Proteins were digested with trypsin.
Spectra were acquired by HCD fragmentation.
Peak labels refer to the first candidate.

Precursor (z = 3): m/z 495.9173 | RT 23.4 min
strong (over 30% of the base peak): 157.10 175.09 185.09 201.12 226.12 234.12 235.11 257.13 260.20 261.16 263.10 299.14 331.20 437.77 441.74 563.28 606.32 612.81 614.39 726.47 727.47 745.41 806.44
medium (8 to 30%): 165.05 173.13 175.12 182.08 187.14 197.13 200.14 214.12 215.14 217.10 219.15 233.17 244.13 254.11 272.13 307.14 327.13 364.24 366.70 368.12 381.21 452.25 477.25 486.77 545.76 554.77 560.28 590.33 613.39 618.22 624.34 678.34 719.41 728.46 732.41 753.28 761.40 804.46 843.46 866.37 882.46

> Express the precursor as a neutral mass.
1484.730 Da, i.e. (m/z − 1.00728) × 3.

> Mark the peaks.
260.20,y(2) +IK
187.14,y(3)^2 +L
745.41,y(6) +DEQ
882.46,y(7) +H
441.74,y(7)^2
563.28,y(9)^2 +NE
612.81,y(10)^2 +V
554.77,y(9)-NH3^2
234.12,a(2)

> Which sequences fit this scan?
NFVNEHDEQLIK
Chance of being right: 99%
Close rivals: none